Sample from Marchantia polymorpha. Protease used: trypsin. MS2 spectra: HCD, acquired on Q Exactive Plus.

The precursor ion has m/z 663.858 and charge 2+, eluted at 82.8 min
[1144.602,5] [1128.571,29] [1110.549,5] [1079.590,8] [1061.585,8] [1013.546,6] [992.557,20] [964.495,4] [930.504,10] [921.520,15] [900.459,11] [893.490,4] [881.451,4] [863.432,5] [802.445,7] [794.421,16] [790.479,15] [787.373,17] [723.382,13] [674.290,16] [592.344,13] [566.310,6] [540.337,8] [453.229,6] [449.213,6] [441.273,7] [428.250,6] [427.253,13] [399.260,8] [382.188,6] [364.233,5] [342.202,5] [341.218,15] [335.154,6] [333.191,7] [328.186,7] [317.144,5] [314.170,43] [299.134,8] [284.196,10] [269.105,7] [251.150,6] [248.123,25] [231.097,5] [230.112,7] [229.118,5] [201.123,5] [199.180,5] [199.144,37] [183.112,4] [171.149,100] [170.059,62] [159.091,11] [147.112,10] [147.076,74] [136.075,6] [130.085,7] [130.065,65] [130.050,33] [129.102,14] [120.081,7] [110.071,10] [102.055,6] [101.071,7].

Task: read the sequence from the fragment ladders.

The 2+ precursor ion, m/z 663.858, has neutral mass 1325.701 Da.

y ions in order from the C-terminus, measured from water plus a proton (19.018):
y1 147.076: +128.058 = Q
y2 248.123: +101.047 = T
y3 335.154: +87.031 = S
y 674.290: +339.136 = an open gap
y 787.373: +113.083 = L/I
y 900.459: +113.086 = L/I
y 1013.546: +113.087 = L/I
y 1128.571: +115.025 = D
Delta mass, final y ion to intact peptide (MH+): 198.14 = a mass that would fit V + V

Here is the b series, read from the N-terminus and starting from a proton (1.007):
b2 199.144: +198.137 = a mass that would fit V + V
b3 314.170: +115.026 = D
b4 427.253: +113.083 = L/I
b5 540.337: +113.084 = L/I
b7 790.479: +250.142 = a gap consistent with H + L/I
b8 921.520: +131.041 = M
b9 992.557: +71.037 = A
b10 1079.590: +87.033 = S
MH+ less water exceeds the last b ion by 229.11, corresponding to a gap consistent with Q + T

From b 790.479, y 674.290 and the neutral mass: 137.05 = H

Together the steps give [gap 198.137]DLLLHMASTQ, with each open stretch written as its mass. Each L may be isoleucine.

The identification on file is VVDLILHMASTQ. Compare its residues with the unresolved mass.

Gap 198.137 -> VV (198.137)
The peptide's calculated mass is 1325.701 Da.

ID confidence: high, 99%
Peak labels: 171.149 is a2, 147.076 is y1, 314.170 is b3, 199.144 is b2, 130.050 is y1-17, 1128.571 is y10, 248.123 is y2, 992.557 is b9, 787.373 is y7, 674.290 is y6, 921.520 is b8, 790.479 is b7, 427.253 is b4, 900.459 is y8, 110.071 is H immonium, 399.260 is a4, 540.337 is b5, 1061.585 is b10-18, 1079.590 is b10, 269.105 is int HM, 328.186 is int VDL, 230.112 is y2-18, 101.071 is Q immonium, 251.150 is int LH, 453.229 is int LHMA, 382.188 is int LHM, 335.154 is y3, 1013.546 is y9, 342.202 is int DLI, 364.233 is int ILH, 229.118 is int DL, 317.144 is y3-18, 201.123 is int DL-28, 231.097 is y2-17, 1110.549 is y10-18